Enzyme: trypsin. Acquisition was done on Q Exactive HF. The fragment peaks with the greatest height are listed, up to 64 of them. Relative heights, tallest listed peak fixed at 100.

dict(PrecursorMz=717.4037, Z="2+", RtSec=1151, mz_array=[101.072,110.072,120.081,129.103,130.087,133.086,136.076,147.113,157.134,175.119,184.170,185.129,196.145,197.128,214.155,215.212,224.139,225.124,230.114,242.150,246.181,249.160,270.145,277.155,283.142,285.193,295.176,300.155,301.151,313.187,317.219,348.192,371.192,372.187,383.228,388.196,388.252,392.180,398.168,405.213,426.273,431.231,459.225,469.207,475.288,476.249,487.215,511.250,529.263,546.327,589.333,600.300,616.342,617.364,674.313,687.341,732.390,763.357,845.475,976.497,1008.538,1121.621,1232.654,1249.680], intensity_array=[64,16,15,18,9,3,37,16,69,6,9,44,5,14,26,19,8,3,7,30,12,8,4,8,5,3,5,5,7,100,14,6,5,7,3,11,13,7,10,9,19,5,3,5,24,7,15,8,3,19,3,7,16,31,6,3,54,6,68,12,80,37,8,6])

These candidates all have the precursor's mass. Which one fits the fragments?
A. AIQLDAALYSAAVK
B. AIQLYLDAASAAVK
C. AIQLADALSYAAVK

Option B. The b and y ion matches total 11 for A, 16 for B and 10 for C.

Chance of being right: 0.99
Matched peaks:
* 313.187 = b3+
* 1008.538 = y10+
* 157.134 = a2+
* 845.475 = y9+
* 101.072 = imm(Q)
* 732.390 = y8+
* 185.129 = b2+
* 136.076 = imm(Y)
* 1121.621 = y11+
* 617.364 = y7+
* 242.150 = internal IQ
* 214.155 = internal IQ-CO
* 475.288 = y5+
* 426.273 = b4+
* 546.327 = y6+
* 129.103 = y1-H2O+
* 147.113 = y1+
* 616.342 = y12-H2O++
* 317.219 = y3+
* 388.252 = y4+
* 246.181 = y2+
* 130.087 = y1-NH3+
* 405.213 = internal QLY
* 249.160 = internal LY-CO
* 277.155 = internal LY
* 1232.654 = y12-NH3+
* 301.151 = internal AASA
* 230.114 = internal AAS
* 392.180 = internal YLD
* 1249.680 = y12+
* 371.192 = internal LDAA
* 295.176 = b3-H2O+
* 300.155 = internal LDA
* 589.333 = b5+
* 285.193 = a3+